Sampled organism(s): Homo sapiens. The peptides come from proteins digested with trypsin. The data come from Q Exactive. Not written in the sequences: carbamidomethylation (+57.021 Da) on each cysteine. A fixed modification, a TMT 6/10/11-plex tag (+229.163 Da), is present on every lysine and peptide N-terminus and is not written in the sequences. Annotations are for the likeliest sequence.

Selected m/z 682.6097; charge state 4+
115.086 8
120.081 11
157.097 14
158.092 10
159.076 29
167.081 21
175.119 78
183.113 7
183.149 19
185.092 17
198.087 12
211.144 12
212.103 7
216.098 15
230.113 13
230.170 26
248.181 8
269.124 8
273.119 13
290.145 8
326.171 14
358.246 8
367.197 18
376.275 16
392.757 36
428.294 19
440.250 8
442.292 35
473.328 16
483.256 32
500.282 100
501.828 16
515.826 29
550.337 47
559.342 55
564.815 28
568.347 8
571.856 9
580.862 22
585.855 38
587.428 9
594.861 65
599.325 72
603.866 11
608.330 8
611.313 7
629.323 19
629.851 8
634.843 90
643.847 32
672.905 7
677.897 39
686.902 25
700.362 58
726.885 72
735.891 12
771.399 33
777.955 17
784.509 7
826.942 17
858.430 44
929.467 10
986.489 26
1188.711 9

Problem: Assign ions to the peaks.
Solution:
m/z 175.119: y1
m/z 290.145: y2
m/z 500.282: y4
m/z 629.323: y5
m/z 700.362: y6
m/z 771.399: y7
m/z 858.430: y8
m/z 929.467: y9
m/z 986.489: y10
m/z 587.428: b1
m/z 358.246: b2++
m/z 564.815: b5++
m/z 608.330: b6++
m/z 643.847: b7++
m/z 735.891: b9++
m/z 158.092: y1-NH3
m/z 273.119: y2-NH3
m/z 483.256: y4-NH3
m/z 611.313: y5-H2O
m/z 784.509: b3-H3PO4
m/z 392.757: b3-H3PO4++
m/z 442.292: b4-H3PO4++
m/z 515.826: b5-H3PO4++
m/z 559.342: b6-H3PO4++
m/z 599.325: b6-H2O++
m/z 1188.711: b7-H3PO4
m/z 594.861: b7-H3PO4++
m/z 634.843: b7-H2O++
m/z 686.902: b9-H3PO4++
m/z 726.885: b9-H2O++
m/z 826.942: b11-H2O++
m/z 157.097: internal-PS-CO
m/z 159.076: internal-SA
m/z 167.081: internal-PS-H2O
m/z 183.149: internal-PL-CO
m/z 185.092: internal-PS
m/z 198.087: internal-SAG-H2O
m/z 211.144: internal-PL
m/z 212.103: internal-ASA-H2O
m/z 216.098: internal-SAG
m/z 230.113: internal-ASA
m/z 326.171: internal-PLD
m/z 120.081: imm(F)
m/z 230.170: cleaved tag

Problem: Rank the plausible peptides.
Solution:
  KQS[+79.9663]VFSAPSLSAGASAAEPLDR 0.99

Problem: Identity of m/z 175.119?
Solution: The identity of the m/z 175.119 peak is y1: the last residue (R), charge 1+.

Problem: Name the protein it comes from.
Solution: Inositol 1,4,5-trisphosphate-gated calcium channel ITPR3 (ITPR3, Q14573), residues 932 to 953.

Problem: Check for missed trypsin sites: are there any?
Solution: The chain stayed uncut after K1, which makes 1.